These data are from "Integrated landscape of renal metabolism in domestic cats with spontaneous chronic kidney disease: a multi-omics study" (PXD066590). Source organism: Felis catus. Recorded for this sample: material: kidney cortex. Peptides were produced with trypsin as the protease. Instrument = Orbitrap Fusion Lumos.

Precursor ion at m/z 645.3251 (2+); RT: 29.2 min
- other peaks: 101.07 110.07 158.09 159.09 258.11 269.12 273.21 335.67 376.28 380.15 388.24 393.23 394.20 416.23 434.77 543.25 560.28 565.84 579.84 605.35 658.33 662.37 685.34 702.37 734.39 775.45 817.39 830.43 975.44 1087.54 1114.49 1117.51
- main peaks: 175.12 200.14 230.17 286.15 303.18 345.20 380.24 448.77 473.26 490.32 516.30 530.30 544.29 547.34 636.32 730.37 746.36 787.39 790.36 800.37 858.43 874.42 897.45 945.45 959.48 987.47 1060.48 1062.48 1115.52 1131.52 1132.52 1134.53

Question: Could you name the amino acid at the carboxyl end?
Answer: Arginine, written R.

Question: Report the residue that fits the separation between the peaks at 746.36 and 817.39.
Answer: That is a gap of 71.03, so it matches alanine (A) (residue mass 71.04).

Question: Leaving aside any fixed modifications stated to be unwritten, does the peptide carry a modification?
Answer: Yes: a TMT 6/10/11-plex tag on the N-terminus.

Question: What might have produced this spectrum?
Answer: (tmt)-DAGAWGAEQR
Certainty: 99%

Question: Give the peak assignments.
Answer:
y1 175.12
y2 303.18
y5 560.28
y6 746.36
y7 817.39
y8 874.42
y9 945.45
b1 345.20
b2 416.23
b3 473.26
b4 544.29
b5 730.37
b6 787.39
b7 858.43
b8 987.47
y1-17 158.09
y2-17 286.15
y5-17 543.25
y7-17 800.37
a2 388.24
a5 702.37
a7 830.43
a8 959.48
parent-18^2 636.32
internal-EQ 258.11
Q immonium 101.07
W immonium 159.09
cleaved tag 230.17

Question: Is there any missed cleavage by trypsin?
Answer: None.